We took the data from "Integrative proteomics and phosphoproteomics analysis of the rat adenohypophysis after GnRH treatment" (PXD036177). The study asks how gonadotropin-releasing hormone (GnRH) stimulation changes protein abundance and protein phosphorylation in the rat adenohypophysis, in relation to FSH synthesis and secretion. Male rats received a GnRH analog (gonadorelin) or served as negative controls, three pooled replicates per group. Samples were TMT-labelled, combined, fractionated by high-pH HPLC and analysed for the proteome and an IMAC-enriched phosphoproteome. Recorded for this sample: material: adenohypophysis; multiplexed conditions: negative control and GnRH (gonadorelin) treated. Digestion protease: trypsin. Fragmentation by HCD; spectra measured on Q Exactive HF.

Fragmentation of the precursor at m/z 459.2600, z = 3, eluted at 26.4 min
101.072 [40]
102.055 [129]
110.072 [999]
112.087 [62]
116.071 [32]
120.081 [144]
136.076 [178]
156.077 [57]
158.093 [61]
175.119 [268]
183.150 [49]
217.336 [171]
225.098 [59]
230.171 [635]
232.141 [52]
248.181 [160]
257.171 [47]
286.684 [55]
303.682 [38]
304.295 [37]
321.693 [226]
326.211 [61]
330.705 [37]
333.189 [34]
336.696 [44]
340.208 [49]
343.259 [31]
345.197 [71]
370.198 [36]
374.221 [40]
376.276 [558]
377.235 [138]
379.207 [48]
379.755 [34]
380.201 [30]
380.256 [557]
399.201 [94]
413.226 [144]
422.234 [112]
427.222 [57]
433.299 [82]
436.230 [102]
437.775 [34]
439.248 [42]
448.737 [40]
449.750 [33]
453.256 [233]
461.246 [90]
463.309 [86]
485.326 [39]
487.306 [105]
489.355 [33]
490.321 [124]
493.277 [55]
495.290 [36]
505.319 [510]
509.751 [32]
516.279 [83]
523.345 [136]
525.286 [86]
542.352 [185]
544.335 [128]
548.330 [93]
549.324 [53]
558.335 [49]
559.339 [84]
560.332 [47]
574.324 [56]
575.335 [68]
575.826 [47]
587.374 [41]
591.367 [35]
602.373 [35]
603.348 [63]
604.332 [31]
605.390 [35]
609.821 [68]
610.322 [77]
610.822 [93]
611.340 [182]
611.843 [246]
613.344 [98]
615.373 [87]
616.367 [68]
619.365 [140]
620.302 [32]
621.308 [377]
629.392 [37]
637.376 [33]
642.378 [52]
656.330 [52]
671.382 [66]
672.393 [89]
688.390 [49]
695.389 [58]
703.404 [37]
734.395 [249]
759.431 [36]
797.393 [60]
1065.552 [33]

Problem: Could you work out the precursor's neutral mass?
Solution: 1374.758 Da, where the mass equals 3 times (m/z − 1.00728).

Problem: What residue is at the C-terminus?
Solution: It is lysine (K).

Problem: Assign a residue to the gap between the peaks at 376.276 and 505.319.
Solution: The distance between the peaks is 129.043, which fits the residue mass of glutamate (E), 129.043.

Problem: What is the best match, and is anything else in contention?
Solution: [TMT6plex]-FLEN[Deamidated]HEK[TMT6plex]
Confidence: high, 99%
Alternatives: none

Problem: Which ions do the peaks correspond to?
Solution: 102.06 [Imm-E] | 110.07 [Imm-H] | 120.08 [Imm-F] | 230.17 [cleaved tag] | 321.69 [y3^2] | 370.20 [y4-18^2] | 376.28 [y1] | 377.24 [b1] | 379.21 [y4^2] | 427.22 [b5-18^2] | 436.23 [b5^2] | 453.26 [p-18^3] | 487.31 [y2-18] | 490.32 [b2] | 505.32 [y2] | 591.37 [a3] | 619.37 [b3] | 642.38 [y3] | 688.39 [p^2] | 734.40 [b4]